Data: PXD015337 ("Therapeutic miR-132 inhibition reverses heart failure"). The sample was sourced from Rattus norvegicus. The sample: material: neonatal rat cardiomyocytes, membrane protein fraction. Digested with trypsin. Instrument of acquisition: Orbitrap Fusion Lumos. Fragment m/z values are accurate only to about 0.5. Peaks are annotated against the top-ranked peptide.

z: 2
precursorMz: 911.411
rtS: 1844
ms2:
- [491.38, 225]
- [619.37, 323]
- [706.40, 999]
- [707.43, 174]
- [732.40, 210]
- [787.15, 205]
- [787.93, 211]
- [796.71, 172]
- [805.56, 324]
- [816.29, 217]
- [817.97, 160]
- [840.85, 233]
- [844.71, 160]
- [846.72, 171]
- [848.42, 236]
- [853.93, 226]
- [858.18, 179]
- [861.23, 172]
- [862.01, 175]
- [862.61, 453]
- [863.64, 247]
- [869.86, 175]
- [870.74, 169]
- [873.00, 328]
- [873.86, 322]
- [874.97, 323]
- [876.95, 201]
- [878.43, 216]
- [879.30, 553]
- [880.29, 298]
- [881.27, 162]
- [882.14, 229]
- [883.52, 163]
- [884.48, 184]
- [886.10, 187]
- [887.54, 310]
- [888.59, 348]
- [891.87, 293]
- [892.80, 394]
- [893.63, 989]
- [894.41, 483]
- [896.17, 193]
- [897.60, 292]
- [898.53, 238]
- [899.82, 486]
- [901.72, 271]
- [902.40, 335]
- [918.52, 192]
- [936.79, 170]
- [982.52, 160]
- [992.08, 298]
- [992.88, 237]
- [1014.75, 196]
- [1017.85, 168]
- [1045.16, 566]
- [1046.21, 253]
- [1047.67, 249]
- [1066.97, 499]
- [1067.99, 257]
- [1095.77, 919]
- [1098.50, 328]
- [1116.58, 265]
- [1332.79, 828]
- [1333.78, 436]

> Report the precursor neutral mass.
1820.807 Da, i.e. (m/z − 1.00728) × 2.

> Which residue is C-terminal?
Arginine (R).

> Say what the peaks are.
491.38 = y4; 619.37 = y6; 706.40 = y7; 805.56 = y8; 918.52 = y9; 1047.67 = y10; 1332.79 = y13; 796.71 = y16^2+; 861.23 = y17^2+; 1116.58 = b11; 902.40 = precursor-18^2+; 707.43 = y7 13C; 1333.78 = y13 13C

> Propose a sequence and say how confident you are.
1) TEDGSPSTELVSGASDNR: 99%